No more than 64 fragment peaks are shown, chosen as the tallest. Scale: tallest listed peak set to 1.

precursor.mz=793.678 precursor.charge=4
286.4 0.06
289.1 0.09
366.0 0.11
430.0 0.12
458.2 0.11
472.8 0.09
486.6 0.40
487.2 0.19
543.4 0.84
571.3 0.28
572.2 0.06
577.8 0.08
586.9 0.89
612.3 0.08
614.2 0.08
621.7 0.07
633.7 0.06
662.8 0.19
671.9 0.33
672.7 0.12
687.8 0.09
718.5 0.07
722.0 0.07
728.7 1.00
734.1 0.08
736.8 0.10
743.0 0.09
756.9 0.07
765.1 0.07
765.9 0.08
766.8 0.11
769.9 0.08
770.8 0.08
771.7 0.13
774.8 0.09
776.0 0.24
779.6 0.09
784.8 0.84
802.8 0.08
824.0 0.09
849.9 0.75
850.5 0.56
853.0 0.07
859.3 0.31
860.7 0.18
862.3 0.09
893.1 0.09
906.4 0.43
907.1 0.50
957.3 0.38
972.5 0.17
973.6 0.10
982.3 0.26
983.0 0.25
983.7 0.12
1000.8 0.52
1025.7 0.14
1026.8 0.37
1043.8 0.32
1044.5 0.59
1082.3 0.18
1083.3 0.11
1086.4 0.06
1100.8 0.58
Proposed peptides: no confident match
Neutral mass: 3170.683 Da

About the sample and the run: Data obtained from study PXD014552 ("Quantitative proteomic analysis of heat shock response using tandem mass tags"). In terms of species, the sample is from Saccharomyces cerevisiae. The fragment scans are low resolution (about ±0.5 m/z).